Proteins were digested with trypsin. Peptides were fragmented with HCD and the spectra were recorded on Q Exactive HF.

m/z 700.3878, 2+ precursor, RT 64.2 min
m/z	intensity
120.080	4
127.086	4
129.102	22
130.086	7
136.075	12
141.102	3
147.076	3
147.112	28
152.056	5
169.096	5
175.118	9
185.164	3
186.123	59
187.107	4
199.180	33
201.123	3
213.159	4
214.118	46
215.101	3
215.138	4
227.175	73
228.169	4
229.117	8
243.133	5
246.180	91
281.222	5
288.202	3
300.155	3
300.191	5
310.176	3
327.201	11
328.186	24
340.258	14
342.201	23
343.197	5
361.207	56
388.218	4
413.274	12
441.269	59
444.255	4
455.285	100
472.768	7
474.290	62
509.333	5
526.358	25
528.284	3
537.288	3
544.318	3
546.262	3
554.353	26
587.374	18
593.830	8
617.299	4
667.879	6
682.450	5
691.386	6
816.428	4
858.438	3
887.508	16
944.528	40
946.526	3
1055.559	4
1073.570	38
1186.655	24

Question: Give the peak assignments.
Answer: a2 = 186.123 | b2 = 214.118 | y9 = 944.528 | y10 = 1073.570 | y1 = 147.112 | y11 = 1186.655 | internal VIE = 342.201 | y1-H2O = 129.102 | y8 = 887.508 | b3 = 327.201 | y11++ = 593.830 | y9++ = 472.768 | y1-NH3 = 130.086 | y6 = 691.386 | y4 = 388.218 | imm. F = 120.080 | y8++ = 444.255 | y10-H2O = 1055.559 | y10-H2O++ = 528.284 | y10++ = 537.288 | internal IEG = 300.155 | y5 = 544.318 | b3-NH3 = 310.176

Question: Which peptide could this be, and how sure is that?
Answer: NVIEGPVFRPGSK
How sure: 0.99